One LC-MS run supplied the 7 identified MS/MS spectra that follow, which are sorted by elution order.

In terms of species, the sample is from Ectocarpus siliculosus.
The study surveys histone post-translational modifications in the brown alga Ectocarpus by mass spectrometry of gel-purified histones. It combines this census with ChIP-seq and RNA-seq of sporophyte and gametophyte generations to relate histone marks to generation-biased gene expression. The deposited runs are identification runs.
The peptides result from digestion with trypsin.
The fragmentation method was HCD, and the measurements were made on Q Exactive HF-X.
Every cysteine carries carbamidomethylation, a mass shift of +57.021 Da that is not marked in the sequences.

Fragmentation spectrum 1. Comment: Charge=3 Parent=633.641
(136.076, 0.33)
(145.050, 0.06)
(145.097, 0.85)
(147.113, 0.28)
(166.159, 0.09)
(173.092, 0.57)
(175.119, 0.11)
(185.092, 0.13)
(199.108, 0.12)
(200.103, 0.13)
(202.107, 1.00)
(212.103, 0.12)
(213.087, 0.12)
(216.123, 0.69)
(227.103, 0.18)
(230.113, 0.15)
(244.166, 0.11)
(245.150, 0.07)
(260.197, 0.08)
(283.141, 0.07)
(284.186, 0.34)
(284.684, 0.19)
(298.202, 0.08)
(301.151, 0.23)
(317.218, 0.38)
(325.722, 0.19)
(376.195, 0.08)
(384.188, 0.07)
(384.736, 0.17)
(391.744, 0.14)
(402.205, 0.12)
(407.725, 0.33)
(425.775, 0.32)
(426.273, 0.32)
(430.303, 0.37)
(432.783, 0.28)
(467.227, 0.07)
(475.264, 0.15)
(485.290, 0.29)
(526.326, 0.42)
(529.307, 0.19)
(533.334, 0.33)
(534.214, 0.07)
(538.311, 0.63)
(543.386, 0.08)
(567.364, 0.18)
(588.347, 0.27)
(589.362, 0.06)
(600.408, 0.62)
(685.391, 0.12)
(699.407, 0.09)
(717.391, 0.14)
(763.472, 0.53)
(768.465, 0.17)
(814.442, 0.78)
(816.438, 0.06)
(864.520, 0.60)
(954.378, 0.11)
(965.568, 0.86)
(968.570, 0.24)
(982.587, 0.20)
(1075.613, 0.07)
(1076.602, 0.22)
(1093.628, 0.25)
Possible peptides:
1. AATEGDPDAGSIPEIVSNR (confidence 90%)
Molecular formula: C78H127N23O32
Calculated monoisotopic mass: 1897.9017 Da
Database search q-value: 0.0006
Neutral mass: 1897.901 Da
Ions assigned: 175.119 -> y1, 376.195 -> y3, 475.264 -> y4, 588.347 -> y5, 717.391 -> y6, 814.442 -> y7, 407.725 -> y7²⁺, 954.378 -> b11-H2O
Further peaks fit a co-eluting peptide: TAQTTYGILGIK, charge 2, m/z 633.36; its peaks: 147.113 -> y1, 173.092 -> b2, 260.197 -> y2, 301.151 -> b3, 317.218 -> y3, 430.303 -> y4, 543.386 -> y5, 600.408 -> y6, 763.472 -> y7, 864.520 -> y8, 965.568 -> y9, 1093.628 -> y10

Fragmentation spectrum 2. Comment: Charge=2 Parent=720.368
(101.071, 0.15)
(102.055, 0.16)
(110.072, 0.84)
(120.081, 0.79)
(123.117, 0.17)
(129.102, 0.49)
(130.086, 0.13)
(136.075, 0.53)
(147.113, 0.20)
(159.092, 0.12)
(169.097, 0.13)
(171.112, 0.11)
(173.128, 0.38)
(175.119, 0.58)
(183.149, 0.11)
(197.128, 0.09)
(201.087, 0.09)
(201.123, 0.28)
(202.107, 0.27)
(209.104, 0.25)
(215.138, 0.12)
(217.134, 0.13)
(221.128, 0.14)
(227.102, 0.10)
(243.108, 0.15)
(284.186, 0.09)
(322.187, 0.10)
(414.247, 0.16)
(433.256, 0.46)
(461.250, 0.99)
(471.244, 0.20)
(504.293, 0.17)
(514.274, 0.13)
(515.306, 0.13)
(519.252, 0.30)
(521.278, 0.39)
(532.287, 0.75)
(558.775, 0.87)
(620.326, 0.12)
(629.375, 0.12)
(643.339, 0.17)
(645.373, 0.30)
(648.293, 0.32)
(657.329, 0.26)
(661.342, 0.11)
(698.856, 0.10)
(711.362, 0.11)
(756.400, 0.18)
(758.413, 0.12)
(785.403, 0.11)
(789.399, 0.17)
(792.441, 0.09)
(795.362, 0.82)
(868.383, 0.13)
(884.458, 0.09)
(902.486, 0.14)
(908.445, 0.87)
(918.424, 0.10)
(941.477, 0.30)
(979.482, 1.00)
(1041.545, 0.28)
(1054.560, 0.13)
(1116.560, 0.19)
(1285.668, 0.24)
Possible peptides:
1. (-17.03)-QLVHALFESGAER (confidence 99%)
Molecular formula: C64H98N18O20
Calculated monoisotopic mass: 1438.7205 Da
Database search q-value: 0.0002
Neutral mass: 1438.721 Da
Ions assigned: 175.119 -> y1, 519.252 -> y5, 648.293 -> y6, 795.362 -> y7, 908.445 -> y8, 979.482 -> y9, 558.775 -> y10²⁺, 461.250 -> b4, 532.287 -> b5, 645.373 -> b6, 792.441 -> b7, 514.274 -> b5-H2O, 197.128 -> a2, 433.256 -> a4, 504.293 -> a5, 711.362 -> parent-H2O²⁺, 201.087 -> internal AE, 209.104 -> internal HA, 322.187 -> internal HAL, 101.071 -> immonium Q, 102.055 -> immonium E, 110.072 -> immonium H, 120.081 -> immonium F

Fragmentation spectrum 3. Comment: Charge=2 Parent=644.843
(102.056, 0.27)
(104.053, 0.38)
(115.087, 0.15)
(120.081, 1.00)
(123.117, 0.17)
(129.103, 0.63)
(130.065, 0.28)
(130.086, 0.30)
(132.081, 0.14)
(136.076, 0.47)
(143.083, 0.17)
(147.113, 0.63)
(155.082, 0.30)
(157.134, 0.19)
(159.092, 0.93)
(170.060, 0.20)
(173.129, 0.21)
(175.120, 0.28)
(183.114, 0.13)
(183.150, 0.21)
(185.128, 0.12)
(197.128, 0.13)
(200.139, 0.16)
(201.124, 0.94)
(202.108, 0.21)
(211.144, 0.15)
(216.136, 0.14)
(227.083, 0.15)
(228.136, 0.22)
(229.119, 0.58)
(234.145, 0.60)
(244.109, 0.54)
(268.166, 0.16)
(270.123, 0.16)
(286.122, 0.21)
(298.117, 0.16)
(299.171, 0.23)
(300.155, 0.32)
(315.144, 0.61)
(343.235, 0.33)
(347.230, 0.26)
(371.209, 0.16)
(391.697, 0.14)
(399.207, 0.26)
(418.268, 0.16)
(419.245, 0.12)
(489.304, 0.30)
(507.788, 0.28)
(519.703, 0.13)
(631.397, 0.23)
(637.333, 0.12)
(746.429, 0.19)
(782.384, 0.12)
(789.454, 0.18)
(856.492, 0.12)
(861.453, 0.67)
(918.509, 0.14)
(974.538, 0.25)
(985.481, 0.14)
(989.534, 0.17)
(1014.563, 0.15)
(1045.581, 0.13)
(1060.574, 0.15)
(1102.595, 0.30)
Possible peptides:
1. DLAAEFLADPVK (confidence 99%)
Molecular formula: C59H93N13O19
Calculated monoisotopic mass: 1287.6711 Da
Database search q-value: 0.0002
Neutral mass: 1287.671 Da
Ions assigned: 147.113 -> y1, 343.235 -> y3, 789.454 -> y7, 989.534 -> y9, 1060.574 -> y10, 229.119 -> b2, 300.155 -> b3, 129.103 -> y1-H2O, 130.086 -> y1-NH3, 201.124 -> a2, 102.056 -> immonium E, 120.081 -> immonium F

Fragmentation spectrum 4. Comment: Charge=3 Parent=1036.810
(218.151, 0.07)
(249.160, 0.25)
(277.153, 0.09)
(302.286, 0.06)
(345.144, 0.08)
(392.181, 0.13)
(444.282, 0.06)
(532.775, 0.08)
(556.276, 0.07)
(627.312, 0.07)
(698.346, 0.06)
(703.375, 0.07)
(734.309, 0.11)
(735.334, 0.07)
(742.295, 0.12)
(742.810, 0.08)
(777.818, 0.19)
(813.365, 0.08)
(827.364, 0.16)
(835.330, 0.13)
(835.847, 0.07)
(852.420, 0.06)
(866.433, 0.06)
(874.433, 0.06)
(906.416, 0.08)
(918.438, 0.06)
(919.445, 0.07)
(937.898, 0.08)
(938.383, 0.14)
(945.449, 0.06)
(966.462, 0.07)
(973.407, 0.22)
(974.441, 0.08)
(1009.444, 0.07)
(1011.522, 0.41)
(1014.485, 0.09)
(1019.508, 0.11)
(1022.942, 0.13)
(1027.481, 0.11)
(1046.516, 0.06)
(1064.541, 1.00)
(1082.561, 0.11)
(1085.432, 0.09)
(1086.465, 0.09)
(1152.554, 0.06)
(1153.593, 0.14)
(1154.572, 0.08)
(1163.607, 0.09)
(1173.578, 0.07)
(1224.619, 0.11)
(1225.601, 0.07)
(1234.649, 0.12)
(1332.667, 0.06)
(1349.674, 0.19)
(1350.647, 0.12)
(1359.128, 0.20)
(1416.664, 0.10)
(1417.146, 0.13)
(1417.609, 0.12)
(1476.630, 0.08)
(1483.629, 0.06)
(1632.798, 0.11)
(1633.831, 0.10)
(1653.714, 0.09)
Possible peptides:
1. IYDPDSDNPAHHNPWDAVPTYWADLAK (confidence 90%)
Molecular formula: C142H194N36O44
Calculated monoisotopic mass: 3107.4050 Da
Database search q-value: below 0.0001
Neutral mass: 3107.408 Da
Ions assigned: 218.151 -> y2, 703.375 -> y6, 866.433 -> y7, 1064.541 -> y9, 532.775 -> y9²⁺, 1163.607 -> y10, 1234.649 -> y11, 1349.674 -> y12, 1632.798 -> y14, 1046.516 -> y18²⁺, 1359.128 -> y24²⁺, 906.416 -> y24³⁺, 277.153 -> b2, 392.181 -> b3, 1476.630 -> b13, 937.898 -> b16²⁺, 973.407 -> b17²⁺, 1022.942 -> b18²⁺, 1332.667 -> y12-NH3, 249.160 -> a2

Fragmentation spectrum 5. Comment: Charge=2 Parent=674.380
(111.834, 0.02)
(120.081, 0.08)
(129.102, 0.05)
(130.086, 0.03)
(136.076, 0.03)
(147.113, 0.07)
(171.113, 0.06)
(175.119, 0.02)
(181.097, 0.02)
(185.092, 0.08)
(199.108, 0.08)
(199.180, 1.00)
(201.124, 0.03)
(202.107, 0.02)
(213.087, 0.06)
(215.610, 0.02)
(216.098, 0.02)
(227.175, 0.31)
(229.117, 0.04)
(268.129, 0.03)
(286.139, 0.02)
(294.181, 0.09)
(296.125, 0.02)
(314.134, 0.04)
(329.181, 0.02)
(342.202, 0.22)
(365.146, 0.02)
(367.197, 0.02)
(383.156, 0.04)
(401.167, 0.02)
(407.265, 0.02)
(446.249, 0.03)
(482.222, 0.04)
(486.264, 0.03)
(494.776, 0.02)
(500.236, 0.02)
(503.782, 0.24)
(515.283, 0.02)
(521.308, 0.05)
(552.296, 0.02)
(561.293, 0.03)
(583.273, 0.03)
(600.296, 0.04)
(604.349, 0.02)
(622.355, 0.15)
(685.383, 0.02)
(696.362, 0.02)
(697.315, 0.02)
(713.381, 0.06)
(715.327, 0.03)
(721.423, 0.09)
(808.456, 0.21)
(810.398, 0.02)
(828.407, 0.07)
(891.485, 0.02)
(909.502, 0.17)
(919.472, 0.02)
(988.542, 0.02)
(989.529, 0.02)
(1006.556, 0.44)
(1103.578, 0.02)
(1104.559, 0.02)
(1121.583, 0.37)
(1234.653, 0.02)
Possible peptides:
1. LIDPTSVTNIFK (confidence 99%)
Molecular formula: C62H102N14O19
Calculated monoisotopic mass: 1346.7446 Da
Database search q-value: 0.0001
Neutral mass: 1346.745 Da
Ions assigned: 147.113 -> y1, 294.181 -> y2, 407.265 -> y3, 521.308 -> y4, 622.355 -> y5, 721.423 -> y6, 808.456 -> y7, 909.502 -> y8, 1006.556 -> y9, 503.782 -> y9²⁺, 1121.583 -> y10, 561.293 -> y10²⁺, 227.175 -> b2, 342.202 -> b3, 129.102 -> y1-H2O, 130.086 -> y1-NH3, 604.349 -> y5-H2O, 891.485 -> y8-H2O, 446.249 -> y8-H2O²⁺, 988.542 -> y9-H2O, 989.529 -> y9-NH3, 494.776 -> y9-H2O²⁺, 1103.578 -> y10-H2O, 1104.559 -> y10-NH3, 199.180 -> a2, 171.113 -> internal PT-CO, 181.097 -> internal PT-H2O, 185.092 -> internal DP-CO, 199.108 -> internal PT, 201.124 -> internal VT, 213.087 -> internal DP, 216.098 -> internal TN, 229.117 -> internal ID, 268.129 -> internal PTS-H2O, 286.139 -> internal PTS, 296.125 -> internal DPT-H2O, 314.134 -> internal DPT, 329.181 -> internal TNI, 401.167 -> internal DPTS, 600.296 -> internal PTSVTN, 120.081 -> immonium F

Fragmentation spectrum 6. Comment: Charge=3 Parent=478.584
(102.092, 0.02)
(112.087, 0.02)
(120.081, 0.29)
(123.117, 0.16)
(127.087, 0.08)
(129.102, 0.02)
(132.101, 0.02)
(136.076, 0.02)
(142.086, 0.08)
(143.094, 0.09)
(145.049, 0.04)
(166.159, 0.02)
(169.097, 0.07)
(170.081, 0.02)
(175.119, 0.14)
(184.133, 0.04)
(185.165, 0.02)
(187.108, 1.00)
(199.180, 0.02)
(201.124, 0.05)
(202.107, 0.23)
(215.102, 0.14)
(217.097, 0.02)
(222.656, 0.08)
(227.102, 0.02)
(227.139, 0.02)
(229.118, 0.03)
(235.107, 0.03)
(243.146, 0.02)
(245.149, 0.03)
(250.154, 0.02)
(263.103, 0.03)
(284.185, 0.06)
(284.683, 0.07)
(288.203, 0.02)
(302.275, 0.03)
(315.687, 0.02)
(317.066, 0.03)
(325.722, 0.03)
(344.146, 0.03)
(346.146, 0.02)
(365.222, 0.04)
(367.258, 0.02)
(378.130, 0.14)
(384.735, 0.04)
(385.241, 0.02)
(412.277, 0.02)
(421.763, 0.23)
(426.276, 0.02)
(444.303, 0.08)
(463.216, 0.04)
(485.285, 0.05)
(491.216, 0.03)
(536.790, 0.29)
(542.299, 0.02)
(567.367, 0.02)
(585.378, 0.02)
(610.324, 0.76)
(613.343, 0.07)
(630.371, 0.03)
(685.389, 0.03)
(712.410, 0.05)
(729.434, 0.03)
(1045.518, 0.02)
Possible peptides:
1. DVFDDIVADLRR (confidence 99%)
Molecular formula: C62H100N18O21
Calculated monoisotopic mass: 1432.7310 Da
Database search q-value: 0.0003
Neutral mass: 1432.730 Da
Ions assigned: 175.119 -> y1, 444.303 -> y3, 222.656 -> y3²⁺, 630.371 -> y5, 315.687 -> y5²⁺, 729.434 -> y6, 365.222 -> y6²⁺, 421.763 -> y7²⁺, 536.790 -> y9²⁺, 610.324 -> y10²⁺, 215.102 -> b2, 542.299 -> y4-NH3, 613.343 -> y5-NH3, 712.410 -> y6-NH3, 187.108 -> a2, 201.124 -> internal DI-CO, 229.118 -> internal DI, 235.107 -> internal FD-CO, 263.103 -> internal FD, 344.146 -> internal DDI, 378.130 -> internal FDD, 491.216 -> internal FDDI, 112.087 -> immonium R-NH3, 120.081 -> immonium F

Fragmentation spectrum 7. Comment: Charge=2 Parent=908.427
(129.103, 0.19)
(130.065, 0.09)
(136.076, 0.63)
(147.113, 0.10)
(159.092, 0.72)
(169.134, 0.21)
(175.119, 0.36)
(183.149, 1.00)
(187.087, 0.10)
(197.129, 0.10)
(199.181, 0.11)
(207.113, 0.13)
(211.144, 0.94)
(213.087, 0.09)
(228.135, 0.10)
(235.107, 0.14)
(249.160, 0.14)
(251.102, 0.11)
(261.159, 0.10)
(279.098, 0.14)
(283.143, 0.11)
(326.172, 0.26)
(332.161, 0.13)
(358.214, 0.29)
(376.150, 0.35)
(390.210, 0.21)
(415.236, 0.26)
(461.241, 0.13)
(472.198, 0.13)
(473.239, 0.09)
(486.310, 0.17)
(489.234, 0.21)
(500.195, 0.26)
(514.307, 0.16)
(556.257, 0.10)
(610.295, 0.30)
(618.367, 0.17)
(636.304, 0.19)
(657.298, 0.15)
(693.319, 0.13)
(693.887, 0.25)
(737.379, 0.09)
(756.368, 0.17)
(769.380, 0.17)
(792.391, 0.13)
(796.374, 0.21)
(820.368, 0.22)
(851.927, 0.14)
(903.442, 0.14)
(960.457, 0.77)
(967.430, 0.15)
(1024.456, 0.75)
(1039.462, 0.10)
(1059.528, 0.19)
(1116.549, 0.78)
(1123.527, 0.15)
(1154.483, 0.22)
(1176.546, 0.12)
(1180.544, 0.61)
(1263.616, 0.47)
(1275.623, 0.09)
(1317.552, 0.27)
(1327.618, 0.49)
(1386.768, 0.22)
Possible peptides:
1. YDPLFGVGFYTSFM(+15.99)R (confidence 99%)
Molecular formula: C87H118N18O23S
Calculated monoisotopic mass: 1814.8338 Da
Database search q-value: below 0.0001
Neutral mass: 1814.839 Da
Ions assigned: 175.119 -> y1, 556.257 -> y4, 657.298 -> y5, 820.368 -> y6, 967.430 -> y7, 1024.456 -> y8, 1123.527 -> y9, 1180.544 -> y10, 1327.618 -> y11, 769.380 -> y13²⁺, 279.098 -> b2, 376.150 -> b3, 489.234 -> b4, 636.304 -> b5, 693.319 -> b6, 792.391 -> b7, 756.368 -> y6-CH4SO, 903.442 -> y7-CH4SO, 960.457 -> y8-CH4SO, 1059.528 -> y9-CH4SO, 1116.549 -> y10-CH4SO, 1263.616 -> y11-CH4SO, 737.379 -> y13-CH4SO²⁺, 251.102 -> a2, 461.241 -> a4, 326.172 -> internal DPL, 358.214 -> internal PLF, 415.236 -> internal PLFG, 473.239 -> internal DPLF, 136.076 -> immonium Y